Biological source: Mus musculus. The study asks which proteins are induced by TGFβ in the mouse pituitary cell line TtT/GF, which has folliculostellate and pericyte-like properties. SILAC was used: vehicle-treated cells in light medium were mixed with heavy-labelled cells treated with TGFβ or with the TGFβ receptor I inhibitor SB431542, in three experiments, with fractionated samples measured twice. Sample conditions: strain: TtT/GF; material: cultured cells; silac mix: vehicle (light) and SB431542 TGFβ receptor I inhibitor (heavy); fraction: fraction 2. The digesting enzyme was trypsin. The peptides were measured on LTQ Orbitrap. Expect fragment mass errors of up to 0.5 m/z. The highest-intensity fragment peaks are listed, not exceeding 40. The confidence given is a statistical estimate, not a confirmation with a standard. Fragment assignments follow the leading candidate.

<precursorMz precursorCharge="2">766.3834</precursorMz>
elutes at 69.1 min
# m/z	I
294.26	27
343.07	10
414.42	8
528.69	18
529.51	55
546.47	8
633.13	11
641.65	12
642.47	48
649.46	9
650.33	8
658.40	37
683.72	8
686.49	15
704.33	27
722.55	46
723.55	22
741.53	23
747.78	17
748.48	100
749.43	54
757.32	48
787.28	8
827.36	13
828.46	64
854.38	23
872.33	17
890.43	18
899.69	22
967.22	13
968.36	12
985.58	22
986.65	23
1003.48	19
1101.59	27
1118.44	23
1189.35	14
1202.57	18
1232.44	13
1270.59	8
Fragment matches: 414.42 y3, 529.51 y4, 546.47 b5, 633.13 b6, 642.47 y5, 658.40 y12^2+, 704.33 b7, 741.53 y6, 757.32 precursor-H2O^2+, 828.46 y7, 872.33 b9-H2O, 890.43 b9, 899.69 y8, 985.58 b10-H2O, 986.65 y9, 1003.48 b10, 1101.59 y10, 1118.44 b11, 1202.57 y11, 1232.44 b12
Proposed peptide: SELTDSASVLDNFK[+6.0201]
Assignment confidence: secure
Competing matches: none close
Mods: a heavy SILAC label on K14; Chemical formula: C59[13C]6H104N16O26; Theoretical neutral mass: 1530.7509 Da; Precursor mass error: +0.9 ppm; Observed mass: 1530.752 Da